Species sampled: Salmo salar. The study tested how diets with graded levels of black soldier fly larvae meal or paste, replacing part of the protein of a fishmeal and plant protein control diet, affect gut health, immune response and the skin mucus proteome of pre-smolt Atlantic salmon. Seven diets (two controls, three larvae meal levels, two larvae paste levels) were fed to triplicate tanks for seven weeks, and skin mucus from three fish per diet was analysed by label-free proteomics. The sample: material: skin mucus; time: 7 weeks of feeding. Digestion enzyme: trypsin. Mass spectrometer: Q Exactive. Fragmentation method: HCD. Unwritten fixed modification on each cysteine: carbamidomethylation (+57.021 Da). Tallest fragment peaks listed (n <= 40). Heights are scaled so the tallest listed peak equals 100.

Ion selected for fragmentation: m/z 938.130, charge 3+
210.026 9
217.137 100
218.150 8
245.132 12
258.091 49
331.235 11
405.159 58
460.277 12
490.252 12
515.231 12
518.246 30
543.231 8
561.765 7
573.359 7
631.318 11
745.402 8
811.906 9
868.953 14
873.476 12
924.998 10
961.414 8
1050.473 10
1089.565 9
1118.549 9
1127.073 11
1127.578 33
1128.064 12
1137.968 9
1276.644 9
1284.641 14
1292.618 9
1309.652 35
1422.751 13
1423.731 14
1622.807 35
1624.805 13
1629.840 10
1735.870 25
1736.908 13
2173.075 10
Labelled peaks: 218.150 -> y2 | 331.235 -> y3 | 460.277 -> y4 | 573.359 -> y5 | 745.402 -> y7 | 873.476 -> y8 | 1309.652 -> y12 | 1422.751 -> y13 | 1622.807 -> y15 | 811.906 -> y15++ | 1735.870 -> y16 | 924.998 -> y17++ | 1127.073 -> y20++ | 1284.641 -> y24++ | 245.132 -> b2 | 1292.618 -> y12-NH3 | 1118.549 -> y20-NH3++ | 543.231 -> b6-NH3 | 217.137 -> a2 | 258.091 -> internal PC | 405.159 -> internal PCF | 518.246 -> internal PCFI
Candidate peptides:
#1 MIGGSNPCFIIAEIGQNHQGDIEIAK (99%)
Mods: only the fixed ones
Chemical formula: C121H194N34O39S2
Theoretical neutral mass: 2811.3684 Da
Cleavages seen: 13 of 25
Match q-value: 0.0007
Measured neutral mass: 2811.368 Da
Residues whose order the peaks leave open: M1-I2, G3-N6, P7-F9, A12-E13, G15-H18, G20-D21, A25-K26